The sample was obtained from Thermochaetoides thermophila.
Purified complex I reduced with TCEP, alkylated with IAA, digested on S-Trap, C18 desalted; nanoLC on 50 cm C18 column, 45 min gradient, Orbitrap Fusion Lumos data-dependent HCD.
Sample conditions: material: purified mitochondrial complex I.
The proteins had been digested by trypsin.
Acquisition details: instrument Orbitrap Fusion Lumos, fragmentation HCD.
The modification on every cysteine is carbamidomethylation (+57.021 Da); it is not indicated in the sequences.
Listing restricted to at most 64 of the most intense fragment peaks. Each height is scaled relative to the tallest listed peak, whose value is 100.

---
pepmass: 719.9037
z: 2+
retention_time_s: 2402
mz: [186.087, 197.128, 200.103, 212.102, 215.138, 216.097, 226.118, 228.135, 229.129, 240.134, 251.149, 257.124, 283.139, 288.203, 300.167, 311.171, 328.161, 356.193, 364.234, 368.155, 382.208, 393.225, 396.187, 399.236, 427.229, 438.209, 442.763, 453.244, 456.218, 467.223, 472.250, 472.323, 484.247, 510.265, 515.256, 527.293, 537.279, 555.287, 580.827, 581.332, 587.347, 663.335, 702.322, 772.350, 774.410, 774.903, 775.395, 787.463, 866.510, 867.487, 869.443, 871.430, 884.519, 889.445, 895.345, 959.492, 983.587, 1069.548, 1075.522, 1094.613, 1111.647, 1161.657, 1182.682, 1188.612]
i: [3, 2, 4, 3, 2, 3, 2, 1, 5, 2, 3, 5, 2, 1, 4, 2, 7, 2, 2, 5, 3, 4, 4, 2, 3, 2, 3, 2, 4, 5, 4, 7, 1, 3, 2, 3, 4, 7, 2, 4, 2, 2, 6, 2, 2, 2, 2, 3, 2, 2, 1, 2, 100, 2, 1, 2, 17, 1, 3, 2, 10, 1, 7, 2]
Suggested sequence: GAGAAQVPTVDAIIR
How sure: firm
Modifications: none
Precursor mass error: -0.8 ppm
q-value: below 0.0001
Source protein: Nucleoporin NUP159 (NUP159, G0SBS8)
Protein positions: 1321-1335
Species: Chaetomium thermophilum
Neutral mass: 1437.793 Da
Order not shown by the fragments: G1-G3, T9-V10, A12-I13, I14-R15
Peak identities: y2 at 288.203, y4 at 472.323, y5 at 587.347, y7 at 787.463, y8 at 884.519, y8++ at 442.763, y9 at 983.587, y10 at 1111.647, y11 at 1182.682, b3 at 186.087, b4 at 257.124, b5 at 328.161, b6 at 456.218, b7 at 555.287, y8-H2O at 866.510, y8-NH3 at 867.487, y10-NH3 at 1094.613, b6-H2O at 438.209, b7-H2O at 537.279, a4 at 229.129, a5 at 300.167, a7 at 527.293, int(VP) at 197.128, int(AQ) at 200.103, int(QV) at 228.135